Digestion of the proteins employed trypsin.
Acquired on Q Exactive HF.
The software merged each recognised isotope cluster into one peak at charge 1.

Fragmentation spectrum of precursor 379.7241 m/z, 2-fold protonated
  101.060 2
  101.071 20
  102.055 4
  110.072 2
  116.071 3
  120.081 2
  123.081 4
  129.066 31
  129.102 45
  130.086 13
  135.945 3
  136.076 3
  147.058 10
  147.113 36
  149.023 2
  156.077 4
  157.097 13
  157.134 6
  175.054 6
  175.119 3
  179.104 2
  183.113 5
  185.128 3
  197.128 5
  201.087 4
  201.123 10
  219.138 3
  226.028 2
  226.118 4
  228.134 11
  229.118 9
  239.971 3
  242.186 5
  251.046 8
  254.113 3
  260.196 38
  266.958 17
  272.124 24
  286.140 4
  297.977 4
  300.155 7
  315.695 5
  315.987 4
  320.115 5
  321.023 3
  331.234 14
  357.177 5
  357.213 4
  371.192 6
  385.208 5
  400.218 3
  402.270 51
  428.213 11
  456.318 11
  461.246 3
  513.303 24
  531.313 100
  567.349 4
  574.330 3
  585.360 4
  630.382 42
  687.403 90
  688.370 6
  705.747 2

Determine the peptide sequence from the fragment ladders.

Precursor m/z = 379.7241, charge = 2+, neutral mass = 757.434 Da.

Stepping through the y ions from the C-terminus, beginning from water plus a proton (19.018):
y1 147.113: +128.095 = K
y2 260.196: +113.083 = L/I
y3 331.234: +71.038 = A
y4 402.270: +71.036 = A
y5 531.313: +129.043 = E
y6 630.382: +99.069 = V
y7 687.403: +57.021 = G
Gap between the last y ion and the whole peptide (MH+): 71.04 = A

b series from the N-terminal end, starting value H+ (1.007):
b? 129.066: +128.059 = possibly Q, or A + G (order not shown)
b? 228.134: +99.068 = V
b? 357.177: +129.043 = E
b? 428.213: +71.036 = A
Beyond the last b ion, up to the whole peptide (MH+, less water): 312.22 = perhaps R + R

Result: AGVEAALK, 757.433 Da (calculated). The masses do not tell L from I, so that choice is not read from the ladders.

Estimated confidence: 99%
Identified fragments:
* 101.071 = a2
* 102.055 = E immonium
* 129.066 = b2
* 129.102 = y1-18
* 130.086 = y1-17
* 147.113 = y1
* 157.097 = int. GV
* 157.134 = int. AL-28
* 185.128 = int. AL
* 201.087 = int. EA
* 201.123 = int. VE-28
* 228.134 = b3
* 229.118 = int. VE
* 242.186 = y2-18
* 254.113 = int. EAA-18
* 260.196 = y2
* 272.124 = int. EAA
* 286.140 = int. GVE
* 300.155 = int. VEA
* 315.695 = y6^2+
* 331.234 = y3
* 357.177 = b4
* 371.192 = int. VEAA
* 385.208 = int. EAAL
* 400.218 = a5
* 402.270 = y4
* 428.213 = b5
* 513.303 = y5-18
* 531.313 = y5
* 630.382 = y6
* 687.403 = y7